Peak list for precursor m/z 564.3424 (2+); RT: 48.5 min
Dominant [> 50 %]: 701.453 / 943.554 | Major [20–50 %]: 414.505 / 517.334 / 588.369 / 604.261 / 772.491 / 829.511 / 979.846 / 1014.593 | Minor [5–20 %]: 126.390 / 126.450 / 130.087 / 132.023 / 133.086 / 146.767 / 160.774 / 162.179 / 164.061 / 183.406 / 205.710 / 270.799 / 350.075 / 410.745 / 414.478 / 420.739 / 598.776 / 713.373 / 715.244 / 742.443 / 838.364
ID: LANGALAGSILK (prob. 0.99)
Intensity explained: 51%; Bonds covered: 7 of 11
Identified fragments:
y1-17 130.087
y5 517.334
y6 588.369
y7 701.453
y8 772.491
y9 829.511
y10 943.554
y11 1014.593

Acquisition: This sample is of Staphylococcus aureus origin. Experimental condition: extract: insoluble protein fraction, trypsin digest. Digestion of the proteins employed trypsin. What were the spectra measured on? Q Exactive.